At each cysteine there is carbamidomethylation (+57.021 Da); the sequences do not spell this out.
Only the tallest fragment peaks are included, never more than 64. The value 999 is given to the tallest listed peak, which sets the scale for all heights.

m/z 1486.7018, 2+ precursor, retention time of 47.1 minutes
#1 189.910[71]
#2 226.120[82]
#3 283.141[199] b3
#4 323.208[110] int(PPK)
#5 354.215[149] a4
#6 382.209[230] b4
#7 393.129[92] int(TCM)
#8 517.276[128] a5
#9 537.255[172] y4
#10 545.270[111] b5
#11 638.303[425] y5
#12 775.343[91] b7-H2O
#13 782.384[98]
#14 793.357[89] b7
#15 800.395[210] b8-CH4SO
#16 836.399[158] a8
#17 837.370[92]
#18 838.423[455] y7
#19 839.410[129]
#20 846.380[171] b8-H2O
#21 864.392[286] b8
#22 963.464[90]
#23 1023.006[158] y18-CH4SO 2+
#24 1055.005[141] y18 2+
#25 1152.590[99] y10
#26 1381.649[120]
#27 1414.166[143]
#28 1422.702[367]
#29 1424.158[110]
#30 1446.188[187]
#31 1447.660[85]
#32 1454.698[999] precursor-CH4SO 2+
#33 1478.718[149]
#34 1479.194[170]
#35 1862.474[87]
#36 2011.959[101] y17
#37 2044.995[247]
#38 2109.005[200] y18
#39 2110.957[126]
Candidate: GPQVYTM(+15.99)APPKEEM(+15.99)TQSQVSITCMVK [probable]
Mods: oxidation on M7 and oxidation on M14; Formula: C125H206N32O43S4; Mass error: +3.1 ppm; Matched intensity: 67%; Observed mass: 2971.389 Da; Stretches of unproven order: G1-Q3, T6-M7, P10-Q16, S17-V19, S20-I21, C23-K26

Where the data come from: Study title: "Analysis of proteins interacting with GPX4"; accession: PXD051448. organism=Homo sapiens. Conditions of this sample: strain: HEK293T; material: cell lysate; genotype: empty vector; extract: anti-Flag immunoprecipitation. Proteins were subjected to digestion with trypsin. Instrument: LTQ Orbitrap; fragmentation: HCD.